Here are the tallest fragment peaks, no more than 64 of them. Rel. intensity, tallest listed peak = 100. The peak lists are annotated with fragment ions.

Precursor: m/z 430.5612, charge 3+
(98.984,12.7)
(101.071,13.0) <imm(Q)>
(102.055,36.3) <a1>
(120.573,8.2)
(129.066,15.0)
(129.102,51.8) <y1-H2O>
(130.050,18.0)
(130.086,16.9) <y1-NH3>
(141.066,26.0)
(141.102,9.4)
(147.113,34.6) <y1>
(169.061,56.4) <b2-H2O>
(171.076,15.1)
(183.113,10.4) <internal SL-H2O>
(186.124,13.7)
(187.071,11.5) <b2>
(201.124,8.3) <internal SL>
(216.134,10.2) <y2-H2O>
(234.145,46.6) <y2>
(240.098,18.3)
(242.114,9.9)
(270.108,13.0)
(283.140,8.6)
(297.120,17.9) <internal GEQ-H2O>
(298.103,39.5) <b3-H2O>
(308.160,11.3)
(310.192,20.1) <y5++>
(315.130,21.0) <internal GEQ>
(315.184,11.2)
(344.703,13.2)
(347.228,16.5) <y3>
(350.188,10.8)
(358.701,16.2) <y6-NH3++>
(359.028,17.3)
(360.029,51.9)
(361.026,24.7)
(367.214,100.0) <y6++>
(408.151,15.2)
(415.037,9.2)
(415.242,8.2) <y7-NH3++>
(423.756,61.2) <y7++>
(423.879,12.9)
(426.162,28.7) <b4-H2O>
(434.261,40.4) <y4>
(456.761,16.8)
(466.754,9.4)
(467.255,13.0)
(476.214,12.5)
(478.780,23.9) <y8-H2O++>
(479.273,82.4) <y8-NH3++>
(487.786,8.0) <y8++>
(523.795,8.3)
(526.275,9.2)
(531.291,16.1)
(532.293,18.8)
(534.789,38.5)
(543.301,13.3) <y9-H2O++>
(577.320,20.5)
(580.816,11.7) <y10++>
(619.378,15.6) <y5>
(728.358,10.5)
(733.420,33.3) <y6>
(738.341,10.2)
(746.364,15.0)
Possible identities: {"EGEQINK[Carbamidomethyl]SLSK": "strong"}
PTMs: carbamidomethylation on K7
Bonds covered: 10 of 10
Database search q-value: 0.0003
From protein: Mitotic chromosome and X-chromosome-associated protein mix-1 (mix-1, Q09591)
Protein positions: 329-339

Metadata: The sample under study is from Caenorhabditis elegans. The sample: treatment: BS3 cross-linking; dose: 0.5 mM BS3; extract: in-gel trypsin digest of cross-linked bands. Protease: trypsin. The experiment used Orbitrap Ascend as its mass spectrometer.